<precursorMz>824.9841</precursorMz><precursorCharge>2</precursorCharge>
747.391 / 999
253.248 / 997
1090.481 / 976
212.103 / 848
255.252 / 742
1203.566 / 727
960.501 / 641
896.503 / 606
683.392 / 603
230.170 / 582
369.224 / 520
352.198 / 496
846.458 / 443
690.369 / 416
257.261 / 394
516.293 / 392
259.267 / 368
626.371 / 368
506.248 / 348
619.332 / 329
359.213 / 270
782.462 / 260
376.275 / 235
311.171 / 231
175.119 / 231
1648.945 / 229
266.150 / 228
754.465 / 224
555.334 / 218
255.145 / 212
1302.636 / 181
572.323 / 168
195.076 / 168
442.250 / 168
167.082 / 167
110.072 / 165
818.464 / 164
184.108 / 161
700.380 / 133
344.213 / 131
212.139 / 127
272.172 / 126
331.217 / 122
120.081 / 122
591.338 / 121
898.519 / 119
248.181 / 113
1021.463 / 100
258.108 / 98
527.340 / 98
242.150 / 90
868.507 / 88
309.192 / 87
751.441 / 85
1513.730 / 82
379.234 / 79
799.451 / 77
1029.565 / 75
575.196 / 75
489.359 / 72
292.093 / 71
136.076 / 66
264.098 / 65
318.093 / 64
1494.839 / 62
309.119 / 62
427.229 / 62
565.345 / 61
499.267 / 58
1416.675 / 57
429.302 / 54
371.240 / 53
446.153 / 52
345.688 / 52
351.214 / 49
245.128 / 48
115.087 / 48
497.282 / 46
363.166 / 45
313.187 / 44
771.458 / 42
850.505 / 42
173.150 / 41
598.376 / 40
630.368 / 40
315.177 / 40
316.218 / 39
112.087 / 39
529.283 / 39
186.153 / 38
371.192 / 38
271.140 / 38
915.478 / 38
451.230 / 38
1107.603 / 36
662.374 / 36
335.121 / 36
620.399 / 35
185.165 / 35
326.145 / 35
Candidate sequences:
1. [TMT6plex]-NIDQVVMMLK[TMT6plex] (very likely)
Elemental formula: C67[13C]8H131N15[15N]2O19S2 | Protein: Coatomer subunit beta (KIW84_076892, A0A9D4VXQ5) | Location: 348-357 | Species: Pisum sativum | Measured neutral mass: 1647.954 Da
Fragment annotation: y1 (376.28); y2 (489.36); y3 (620.40); y4 (751.44); y5 (850.51); b1 (344.21); b3 (572.32); b4 (700.38); b5 (799.45); b6 (898.52); b7 (1029.57); a1 (316.22); a2 (429.30); a5 (771.46); precursor (1648.95); cleaved tag (230.17)

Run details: The biological material was derived from Lathyrus oleraceus subsp. oleraceus. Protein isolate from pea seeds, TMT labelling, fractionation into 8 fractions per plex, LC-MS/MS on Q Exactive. Sample details: material: seed protein isolate. Protein digestion was performed with trypsin. The mass spectrometer was Q Exactive.